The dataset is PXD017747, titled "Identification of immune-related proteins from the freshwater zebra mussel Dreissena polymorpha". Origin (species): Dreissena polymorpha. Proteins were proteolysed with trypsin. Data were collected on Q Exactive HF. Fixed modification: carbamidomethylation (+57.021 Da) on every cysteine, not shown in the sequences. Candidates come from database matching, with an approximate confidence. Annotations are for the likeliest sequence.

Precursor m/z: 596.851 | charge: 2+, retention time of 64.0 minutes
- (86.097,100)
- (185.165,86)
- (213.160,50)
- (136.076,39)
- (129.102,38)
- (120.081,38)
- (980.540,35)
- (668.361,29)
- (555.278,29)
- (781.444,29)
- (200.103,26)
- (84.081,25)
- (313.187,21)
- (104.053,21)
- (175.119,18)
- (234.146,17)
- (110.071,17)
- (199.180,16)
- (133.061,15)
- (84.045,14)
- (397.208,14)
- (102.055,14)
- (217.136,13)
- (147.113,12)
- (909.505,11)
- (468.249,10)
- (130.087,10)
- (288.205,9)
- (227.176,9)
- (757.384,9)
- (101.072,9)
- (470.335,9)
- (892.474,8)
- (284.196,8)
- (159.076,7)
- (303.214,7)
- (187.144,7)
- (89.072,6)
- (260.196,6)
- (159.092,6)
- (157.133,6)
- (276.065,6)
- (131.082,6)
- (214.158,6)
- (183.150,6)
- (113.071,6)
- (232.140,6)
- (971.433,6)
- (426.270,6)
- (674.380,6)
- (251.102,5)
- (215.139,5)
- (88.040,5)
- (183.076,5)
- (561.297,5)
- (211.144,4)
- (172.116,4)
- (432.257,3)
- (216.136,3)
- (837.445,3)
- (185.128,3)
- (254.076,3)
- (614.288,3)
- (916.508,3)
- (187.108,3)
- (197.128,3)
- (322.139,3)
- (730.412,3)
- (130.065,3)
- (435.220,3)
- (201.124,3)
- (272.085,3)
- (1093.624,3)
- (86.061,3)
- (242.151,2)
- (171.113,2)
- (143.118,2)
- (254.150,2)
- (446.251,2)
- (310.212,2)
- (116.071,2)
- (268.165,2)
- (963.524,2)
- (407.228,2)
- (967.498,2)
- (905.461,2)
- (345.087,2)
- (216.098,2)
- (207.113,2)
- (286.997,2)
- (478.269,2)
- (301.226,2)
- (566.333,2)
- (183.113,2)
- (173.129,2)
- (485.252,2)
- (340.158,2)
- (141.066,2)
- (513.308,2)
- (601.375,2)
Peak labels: {"147.113": "y1", "234.146": "y2", "397.208": "y3", "468.249": "y4", "555.278": "y5", "668.361": "y6", "781.444": "y7", "909.505": "y8", "980.540": "y9", "1093.624": "y10", "213.160": "b2", "284.196": "b3", "129.102": "y1-H2O", "130.087": "y1-NH3", "216.136": "y2-H2O", "892.474": "y8-NH3", "446.251": "y8-H2O^2+", "963.524": "y9-NH3", "185.165": "a2", "131.082": "internal SA-CO", "141.066": "internal SA-H2O", "157.133": "internal LA-CO", "159.076": "internal SA", "173.129": "internal IS-CO", "183.113": "internal IS-H2O", "185.128": "internal LA", "199.180": "internal LI-CO", "200.103": "internal AQ", "201.124": "internal IS", "227.176": "internal LI", "242.151": "internal QL", "251.102": "internal YS", "313.187": "internal LAQ", "322.139": "internal SAY", "426.270": "internal LAQL", "84.045": "immonium Q-NH3", "84.081": "immonium K-NH3", "86.097": "immonium L/I", "101.072": "immonium Q", "136.076": "immonium Y"}
Suggested sequence: VLAQLISAYSK
Confidence: 99%
Modifications: none | Calculated monoisotopic mass: 1191.6863 Da | Matched intensity: 67% | Cleavages seen: 10 of 10 | Protein: Uncharacterized protein (DPMN_163157, A0A9D4IU62) | Location: 40-50 | Organism: Dreissena polymorpha | Neutral mass: 1191.687 Da | Residues the ladder does not order: none